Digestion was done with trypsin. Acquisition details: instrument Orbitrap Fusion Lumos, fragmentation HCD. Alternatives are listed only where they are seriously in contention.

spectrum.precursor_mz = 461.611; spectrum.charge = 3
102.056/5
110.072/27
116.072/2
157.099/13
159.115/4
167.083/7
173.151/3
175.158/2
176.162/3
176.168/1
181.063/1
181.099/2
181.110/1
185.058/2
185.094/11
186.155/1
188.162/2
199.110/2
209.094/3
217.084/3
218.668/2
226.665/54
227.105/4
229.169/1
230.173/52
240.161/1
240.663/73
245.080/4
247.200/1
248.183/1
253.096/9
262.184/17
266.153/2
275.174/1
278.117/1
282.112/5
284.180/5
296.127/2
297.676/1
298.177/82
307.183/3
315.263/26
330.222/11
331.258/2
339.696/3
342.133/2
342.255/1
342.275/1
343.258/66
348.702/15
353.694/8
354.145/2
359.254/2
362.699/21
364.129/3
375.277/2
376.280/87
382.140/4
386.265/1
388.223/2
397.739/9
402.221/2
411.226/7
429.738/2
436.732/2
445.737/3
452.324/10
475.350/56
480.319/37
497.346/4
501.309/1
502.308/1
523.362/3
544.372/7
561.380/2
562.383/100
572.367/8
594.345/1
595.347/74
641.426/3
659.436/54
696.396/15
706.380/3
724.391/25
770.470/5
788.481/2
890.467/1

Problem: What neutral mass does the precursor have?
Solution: A neutral mass of 1381.811 Da follows from (m/z − 1.00728) × 3.

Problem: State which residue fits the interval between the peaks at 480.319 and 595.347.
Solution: The peaks are 115.028 apart, matching aspartate (D) with residue mass 115.027.

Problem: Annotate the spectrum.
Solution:
376.280 y1 +K[TMT6plex]
475.350 y2 +V
562.383 y3 +S
659.436 y4 +P
330.222 y4(2+)
788.481 y5 +E
343.258 b1 +[TMT6plex]-I
480.319 b2 +H
240.663 b2(2+)
595.347 b3 +D
298.177 b3(2+)
724.391 b4 +E
362.699 b4(2+)
411.226 b5(2+) +P
359.254 y1-NH3
544.372 y3-H2O
641.426 y4-H2O
770.470 y5-H2O
706.380 b4-H2O
353.694 b4-H2O(2+)
402.221 b5-H2O(2+)
890.467 b6-H2O
445.737 b6-H2O(2+)
315.263 a1
452.324 a2
696.396 a4
157.099 int. PS-CO
167.083 int. PS-H2O
185.094 int. PS
199.110 int. EP-CO
209.094 int. EP-H2O
217.084 int. DE-CO
227.105 int. EP
245.080 int. DE
253.096 int. HD
342.133 int. DEP
364.129 int. HDE-H2O
382.140 int. HDE
102.056 imm E
110.072 imm H
230.173 tag ion

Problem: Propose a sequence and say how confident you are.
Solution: [TMT6plex]-IHDEPSVK[TMT6plex] 99%

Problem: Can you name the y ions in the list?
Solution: y1, y2, y3, y4 and y5.

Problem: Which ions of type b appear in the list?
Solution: b1, b2, b3, b4 and b5.

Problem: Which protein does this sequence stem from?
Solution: YibE/F family protein (Dhaf_4236, B8FUH3), residues 400 to 407.